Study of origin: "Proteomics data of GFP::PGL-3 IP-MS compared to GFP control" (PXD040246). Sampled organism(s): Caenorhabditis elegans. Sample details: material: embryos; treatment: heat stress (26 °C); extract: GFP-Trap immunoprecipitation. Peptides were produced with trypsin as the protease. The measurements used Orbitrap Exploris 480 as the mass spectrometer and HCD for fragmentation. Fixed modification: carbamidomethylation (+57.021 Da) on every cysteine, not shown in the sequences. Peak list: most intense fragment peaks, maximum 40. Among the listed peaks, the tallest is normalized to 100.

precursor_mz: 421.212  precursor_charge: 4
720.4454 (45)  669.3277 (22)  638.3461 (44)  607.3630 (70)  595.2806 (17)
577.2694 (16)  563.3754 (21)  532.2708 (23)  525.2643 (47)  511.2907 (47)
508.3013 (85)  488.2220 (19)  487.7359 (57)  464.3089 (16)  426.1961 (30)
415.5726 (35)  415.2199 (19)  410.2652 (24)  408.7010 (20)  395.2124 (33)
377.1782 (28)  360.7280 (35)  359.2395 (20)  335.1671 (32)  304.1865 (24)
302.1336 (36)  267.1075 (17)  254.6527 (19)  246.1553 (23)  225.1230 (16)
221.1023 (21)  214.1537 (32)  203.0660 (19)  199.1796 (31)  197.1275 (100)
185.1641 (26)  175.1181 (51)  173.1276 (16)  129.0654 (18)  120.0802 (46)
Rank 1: EHLGASISAFHEEVR, very high
Modifications: none; Formula: C73H112N22O24; Calculated mass: 1680.8220 Da; Explained intensity: 23%; Bond coverage: 7 of 14; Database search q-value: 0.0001; Species: Caenorhabditis elegans; Residues whose order the peaks leave open: E1-H2, L3-S6, S8-A9, E12-V14
Annotated peaks: imm(F) (120.0802), y1 (175.1181), b2 (267.1075), y5^2+ (335.1671), y6^2+ (408.7010), y8^2+ (487.7359), y4 (532.2708), b6-H2O (577.2694), b6 (595.2806), y5 (669.3277)